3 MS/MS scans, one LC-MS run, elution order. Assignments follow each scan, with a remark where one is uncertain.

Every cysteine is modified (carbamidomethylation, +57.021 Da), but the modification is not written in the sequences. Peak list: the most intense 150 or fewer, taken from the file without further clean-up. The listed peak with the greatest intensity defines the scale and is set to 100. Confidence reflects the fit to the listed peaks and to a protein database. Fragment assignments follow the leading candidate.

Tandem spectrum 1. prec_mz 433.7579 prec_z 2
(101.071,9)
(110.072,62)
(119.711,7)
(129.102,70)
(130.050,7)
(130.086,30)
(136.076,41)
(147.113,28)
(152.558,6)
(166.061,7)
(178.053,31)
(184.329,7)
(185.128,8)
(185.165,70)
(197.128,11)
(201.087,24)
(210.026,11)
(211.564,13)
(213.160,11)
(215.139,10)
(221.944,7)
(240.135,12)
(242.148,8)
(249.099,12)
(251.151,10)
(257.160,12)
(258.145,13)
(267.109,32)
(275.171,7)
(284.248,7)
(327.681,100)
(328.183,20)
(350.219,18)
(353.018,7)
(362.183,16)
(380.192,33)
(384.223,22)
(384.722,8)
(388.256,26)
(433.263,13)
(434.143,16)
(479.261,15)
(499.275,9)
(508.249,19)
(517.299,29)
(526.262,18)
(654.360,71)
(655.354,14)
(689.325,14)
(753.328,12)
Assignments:
101.071 → imm. Q
110.072 → imm. H
129.102 → y1-H2O
130.086 → y1-NH3
147.113 → y1
185.165 → a2
213.160 → b2
240.135 → b4(2+)
242.148 → internal LQ
249.099 → internal HE-H2O
251.151 → internal LH
257.160 → y2-H2O
258.145 → y2-NH3
267.109 → internal HE
275.171 → y2
327.681 → y5(2+)
328.183 → y5(2+) M+1
350.219 → b3
362.183 → internal LHE-H2O
380.192 → internal LHE
384.223 → y6(2+)
384.722 → y6(2+) M+1
388.256 → y3
479.261 → b4
508.249 → internal HELQ
517.299 → y4
654.360 → y5
Shortlist:
#1 VLHELQK	very likely, 95%
Share of listed intensity explained: 72%
Precursor neutral mass: 865.501 Da

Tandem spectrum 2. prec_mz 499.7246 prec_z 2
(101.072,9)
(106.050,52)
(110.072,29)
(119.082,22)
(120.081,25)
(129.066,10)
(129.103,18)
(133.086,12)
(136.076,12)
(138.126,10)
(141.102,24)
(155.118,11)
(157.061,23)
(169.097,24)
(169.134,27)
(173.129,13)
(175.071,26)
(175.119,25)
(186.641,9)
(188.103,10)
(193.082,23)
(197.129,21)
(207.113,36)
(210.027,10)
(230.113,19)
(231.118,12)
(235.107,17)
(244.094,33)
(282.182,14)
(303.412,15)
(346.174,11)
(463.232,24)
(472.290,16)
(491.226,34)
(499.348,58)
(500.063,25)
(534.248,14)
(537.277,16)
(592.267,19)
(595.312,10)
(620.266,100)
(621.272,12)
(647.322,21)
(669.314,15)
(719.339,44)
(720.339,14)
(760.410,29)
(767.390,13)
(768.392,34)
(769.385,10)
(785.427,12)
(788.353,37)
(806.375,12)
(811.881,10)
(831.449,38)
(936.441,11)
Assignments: nothing assigned
Shortlist: unidentified
Precursor neutral mass: 997.435 Da

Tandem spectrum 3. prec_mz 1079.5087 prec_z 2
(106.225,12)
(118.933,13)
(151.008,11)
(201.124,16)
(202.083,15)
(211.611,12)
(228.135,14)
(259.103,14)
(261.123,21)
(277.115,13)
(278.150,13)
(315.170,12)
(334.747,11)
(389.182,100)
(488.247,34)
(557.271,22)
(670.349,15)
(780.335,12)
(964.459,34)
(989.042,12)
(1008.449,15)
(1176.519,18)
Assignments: nothing assigned
Shortlist: not identified
Precursor neutral mass: 2157.003 Da

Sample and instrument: enzyme=trypsin. How were the spectra acquired? On Q Exactive, using HCD.